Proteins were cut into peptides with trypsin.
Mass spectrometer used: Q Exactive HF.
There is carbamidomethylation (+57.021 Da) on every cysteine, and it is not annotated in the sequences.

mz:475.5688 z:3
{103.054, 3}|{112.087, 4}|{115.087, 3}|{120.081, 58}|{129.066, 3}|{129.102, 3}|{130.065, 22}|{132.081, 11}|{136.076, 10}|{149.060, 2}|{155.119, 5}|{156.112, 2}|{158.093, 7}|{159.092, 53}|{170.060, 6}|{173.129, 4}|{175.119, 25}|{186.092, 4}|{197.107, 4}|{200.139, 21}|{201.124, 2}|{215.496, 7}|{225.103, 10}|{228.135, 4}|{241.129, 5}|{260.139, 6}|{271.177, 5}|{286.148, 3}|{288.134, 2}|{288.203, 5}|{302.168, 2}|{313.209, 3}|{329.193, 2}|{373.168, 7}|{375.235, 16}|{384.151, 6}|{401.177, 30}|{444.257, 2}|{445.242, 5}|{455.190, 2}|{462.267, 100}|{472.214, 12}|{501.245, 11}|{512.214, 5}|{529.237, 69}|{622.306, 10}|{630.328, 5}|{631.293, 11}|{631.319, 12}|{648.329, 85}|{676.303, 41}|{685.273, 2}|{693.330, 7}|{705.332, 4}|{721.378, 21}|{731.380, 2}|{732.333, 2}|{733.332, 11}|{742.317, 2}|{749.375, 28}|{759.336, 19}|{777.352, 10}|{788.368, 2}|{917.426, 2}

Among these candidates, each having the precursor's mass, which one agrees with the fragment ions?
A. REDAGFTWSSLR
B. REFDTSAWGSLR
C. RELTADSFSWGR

Chosen: A (REDAGFTWSSLR). Counting the matched b and y ions gives 10 for A, 4 for B and 2 for C.

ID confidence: 99%
Peak annotations: {"y1": 175.119, "y2": 288.203, "y3": 375.235, "y4": 462.267, "b2": 286.148, "b3": 401.177, "b4": 472.214, "b5": 529.237, "b6": 676.303, "b7": 777.352, "y1-NH3": 158.093, "y2-NH3": 271.177, "y4-H2O": 444.257, "y4-NH3": 445.242, "y5-NH3": 631.319, "y6-H2O": 731.380, "b3-NH3": 384.151, "b4-NH3": 455.190, "b5-NH3": 512.214, "b7-H2O": 759.336, "a5": 501.245, "int(AG)": 129.066, "int(SL-CO)": 173.129, "int(SL)": 201.124, "int(TW-CO)": 260.139, "int(TW)": 288.134, "immonium R-NH3": 112.087, "immonium F": 120.081, "immonium W": 159.092}